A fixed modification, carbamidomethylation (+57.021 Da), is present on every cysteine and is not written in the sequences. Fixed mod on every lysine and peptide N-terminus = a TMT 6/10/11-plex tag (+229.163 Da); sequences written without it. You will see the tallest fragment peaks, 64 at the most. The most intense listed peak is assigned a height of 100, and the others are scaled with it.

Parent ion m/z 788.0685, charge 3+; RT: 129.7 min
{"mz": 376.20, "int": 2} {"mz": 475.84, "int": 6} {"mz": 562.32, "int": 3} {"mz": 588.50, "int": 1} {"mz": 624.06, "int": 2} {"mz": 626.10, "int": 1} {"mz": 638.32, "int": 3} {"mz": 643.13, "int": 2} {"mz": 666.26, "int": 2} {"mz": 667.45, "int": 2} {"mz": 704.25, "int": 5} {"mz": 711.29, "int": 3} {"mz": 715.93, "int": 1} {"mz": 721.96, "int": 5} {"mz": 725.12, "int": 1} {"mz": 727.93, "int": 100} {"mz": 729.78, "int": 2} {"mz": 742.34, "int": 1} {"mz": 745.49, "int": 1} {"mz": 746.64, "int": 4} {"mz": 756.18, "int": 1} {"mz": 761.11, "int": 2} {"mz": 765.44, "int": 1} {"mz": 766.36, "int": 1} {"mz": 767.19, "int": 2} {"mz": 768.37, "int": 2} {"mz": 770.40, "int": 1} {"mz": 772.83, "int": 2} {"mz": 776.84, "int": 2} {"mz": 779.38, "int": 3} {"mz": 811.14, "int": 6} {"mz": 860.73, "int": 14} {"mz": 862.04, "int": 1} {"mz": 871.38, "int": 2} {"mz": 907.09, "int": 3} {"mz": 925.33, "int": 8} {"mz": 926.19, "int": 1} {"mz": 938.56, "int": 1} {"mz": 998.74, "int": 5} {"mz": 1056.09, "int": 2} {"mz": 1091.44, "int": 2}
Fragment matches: b4++ = 475.84, b9++ = 711.29, b10++ +A = 746.64, b11++ +E = 811.14, b12++ +V = 860.73, b14++ +EM[Oxidation] = 998.74, b16+++ +NA = 727.93, b13++ or y8-NH3 = 925.33
ID: SLYKPQASSAEVEM[Oxidation]NAY
ID confidence: very high, 99%
Could also be: n/a
Mods: oxidation on M14
Theoretical neutral mass: 2361.1928 Da
Precursor error: -3.9 ppm
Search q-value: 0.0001
Organism: Rattus norvegicus
Residues whose order the peaks leave open: S1-K4, P5-S9, E13-M14, N15-A16

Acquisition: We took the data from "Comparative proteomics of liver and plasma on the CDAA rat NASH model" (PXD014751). Taxonomy: Rattus norvegicus. Sample conditions: strain: Han Wistar (RjHan:WI); time: 12 weeks on diet; diet: CDAA and CSAA animals mixed in one TMT plex. Protease: trypsin. The mass spectrometer used was Orbitrap Fusion Lumos, with CID as the fragmentation method. MS2 resolution: low (0.5 m/z tolerance).